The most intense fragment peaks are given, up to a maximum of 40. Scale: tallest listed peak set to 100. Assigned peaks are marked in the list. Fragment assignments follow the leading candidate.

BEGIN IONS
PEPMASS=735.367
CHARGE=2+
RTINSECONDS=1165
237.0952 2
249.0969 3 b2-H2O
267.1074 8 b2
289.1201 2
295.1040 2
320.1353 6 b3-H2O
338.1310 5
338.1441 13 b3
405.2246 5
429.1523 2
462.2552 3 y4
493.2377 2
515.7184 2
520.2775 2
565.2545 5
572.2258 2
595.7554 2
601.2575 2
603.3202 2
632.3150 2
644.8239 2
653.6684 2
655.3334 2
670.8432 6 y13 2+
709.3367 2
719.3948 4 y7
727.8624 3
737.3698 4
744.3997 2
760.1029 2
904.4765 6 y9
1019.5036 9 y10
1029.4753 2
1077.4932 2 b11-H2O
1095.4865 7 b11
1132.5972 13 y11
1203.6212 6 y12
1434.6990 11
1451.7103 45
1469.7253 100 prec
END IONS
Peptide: EHALDANSVASVEK
Certainty: 99%
Modifications: none | Chemical formula: C61H100N18O24 | Calculated monoisotopic mass: 1468.7158 Da | Share of listed intensity explained: 62% | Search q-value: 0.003 | From protein: ATP synthase subunit delta (atpH, Q57B85) | Location: 21-34 | Peptide ends: one end was not made by the enzyme | Residues the ladder does not order: A6-N7, S8-A10, V12-K14

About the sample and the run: The origin of the sample is Brucella abortus. Experimental condition: material: cell lysate; extract: Strep-tag affinity pull-down of MpcA (MagStrep XT beads). Enzyme: trypsin. Instrument of acquisition: timsTOF Pro.